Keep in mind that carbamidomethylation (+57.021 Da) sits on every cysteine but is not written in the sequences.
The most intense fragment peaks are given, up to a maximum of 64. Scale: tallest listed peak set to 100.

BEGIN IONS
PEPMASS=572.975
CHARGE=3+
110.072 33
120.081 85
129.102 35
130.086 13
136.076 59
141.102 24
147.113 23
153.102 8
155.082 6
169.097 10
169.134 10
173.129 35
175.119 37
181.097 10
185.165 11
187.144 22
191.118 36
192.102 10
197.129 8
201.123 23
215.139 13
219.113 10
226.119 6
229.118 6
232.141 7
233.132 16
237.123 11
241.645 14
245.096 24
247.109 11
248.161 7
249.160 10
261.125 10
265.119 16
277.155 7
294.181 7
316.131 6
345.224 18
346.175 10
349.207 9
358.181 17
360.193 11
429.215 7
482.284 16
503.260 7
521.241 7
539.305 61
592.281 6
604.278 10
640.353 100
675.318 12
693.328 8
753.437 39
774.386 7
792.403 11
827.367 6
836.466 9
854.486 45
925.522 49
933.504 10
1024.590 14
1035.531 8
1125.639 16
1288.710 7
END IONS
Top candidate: APM[Oxidation]LYTVATLTGHAVR
Confidence: confident, 99%
Close rivals: n/a
Elemental formula: C76H125N21O22S; Monoisotopic mass: 1715.9029 Da; Backbone bonds with an ion: 13 of 15; Order taken from the database: A1-P2, A14-V15
Matched peaks:
| m/z | ion |
|---|---|
| 175.12 | y_1 |
| 345.22 | y_3 |
| 482.28 | y_4 |
| 241.65 | y_4²⁺ |
| 539.31 | y_5 |
| 640.35 | y_6 |
| 753.44 | y_7 |
| 854.49 | y_8 |
| 925.52 | y_9 |
| 1024.59 | y_10 |
| 1125.64 | y_11 |
| 1288.71 | y_12 |
| 169.10 | b_2 |
| 316.13 | b_3 |
| 429.22 | b_4 |
| 592.28 | b_5 |
| 693.33 | b_6 |
| 792.40 | b_7 |
| 233.13 | y_4-NH3²⁺ |
| 836.47 | y_8-H2O |
| 675.32 | b_6-H2O |
| 774.39 | b_7-H2O |
| 141.10 | a_2 |
| 173.13 | internal TV-CO |
| 187.14 | internal TL-CO |
| 197.13 | internal TL-H2O |
| 201.12 | internal TV |
| 215.14 | internal TL |
| 237.12 | internal YT-CO |
| 245.10 | internal PM[Oxidation] |
| 247.11 | internal YT-H2O |
| 249.16 | internal LY-CO |
| 261.13 | internal M[Oxidation]L |
| 265.12 | internal YT |
| 277.16 | internal LY |
| 358.18 | internal PM[Oxidation]L |
| 521.24 | internal PM[Oxidation]LY |
| 110.07 | Imm-H |
| 136.08 | Imm-Y |

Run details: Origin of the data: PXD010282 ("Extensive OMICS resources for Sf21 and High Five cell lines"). Species in the dataset: Spodoptera frugiperda and Trichoplusia ni. Recorded for this sample: strain: Sf21; material: cells; extract: tryptic peptides, high pH reversed-phase prefractionated; method: MaxQuant Andromeda peak list, HCD FTMS. The digest was prepared with trypsin. Note that fragments of known charge are reported as if singly charged.